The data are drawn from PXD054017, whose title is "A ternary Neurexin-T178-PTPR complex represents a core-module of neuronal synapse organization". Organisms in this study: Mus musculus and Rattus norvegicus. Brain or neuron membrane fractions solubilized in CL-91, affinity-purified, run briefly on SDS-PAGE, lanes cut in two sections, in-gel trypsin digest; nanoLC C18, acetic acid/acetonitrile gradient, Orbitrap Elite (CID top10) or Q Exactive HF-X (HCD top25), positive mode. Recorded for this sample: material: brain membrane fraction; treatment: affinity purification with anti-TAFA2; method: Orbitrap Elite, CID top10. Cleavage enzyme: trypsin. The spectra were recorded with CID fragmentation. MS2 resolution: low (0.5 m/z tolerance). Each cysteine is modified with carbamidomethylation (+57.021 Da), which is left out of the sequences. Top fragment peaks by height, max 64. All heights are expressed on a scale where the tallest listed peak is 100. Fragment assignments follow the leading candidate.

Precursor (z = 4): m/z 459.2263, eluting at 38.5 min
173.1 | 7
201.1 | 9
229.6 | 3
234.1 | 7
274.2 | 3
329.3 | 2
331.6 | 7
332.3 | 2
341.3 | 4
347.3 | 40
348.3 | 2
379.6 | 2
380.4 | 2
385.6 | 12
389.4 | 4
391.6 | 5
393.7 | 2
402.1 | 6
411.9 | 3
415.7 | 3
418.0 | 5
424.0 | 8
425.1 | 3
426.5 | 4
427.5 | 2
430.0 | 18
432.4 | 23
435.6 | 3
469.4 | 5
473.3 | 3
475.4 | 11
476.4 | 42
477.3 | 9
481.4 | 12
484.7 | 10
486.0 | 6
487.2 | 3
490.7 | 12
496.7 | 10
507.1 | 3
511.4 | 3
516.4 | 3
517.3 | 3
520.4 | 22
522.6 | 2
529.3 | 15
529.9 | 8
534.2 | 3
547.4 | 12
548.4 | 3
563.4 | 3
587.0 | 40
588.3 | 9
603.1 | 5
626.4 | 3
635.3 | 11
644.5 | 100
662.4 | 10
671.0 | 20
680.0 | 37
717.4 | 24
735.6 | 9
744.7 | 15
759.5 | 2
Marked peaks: 234.1 [y2] | 347.3 [y3] | 547.4 [y5] | 662.4 [y6] | 587.0 [b10^2+] | 644.5 [b11^2+] | 430.0 [b11^3+] | 680.0 [b12^2+] | 744.7 [b13^2+] | 496.7 [b13^3+] | 329.3 [y3-18] | 520.4 [b9-18^2+] | 635.3 [b11-18^2+] | 671.0 [b12-18^2+] | 735.6 [b13-18^2+] | 476.4 [y4 or y9^2+] | 529.3 [b9^2+ or y5-18] | 548.4 [y5 iso1]
Rank 1: IKHFLEDSSDDAELSK - confident
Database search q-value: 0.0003 | Protein: Septin-4 (Septin4, P28661) | Observed mass: 1832.876 Da | Residues whose order the peaks leave open: I1-D10, S15-K16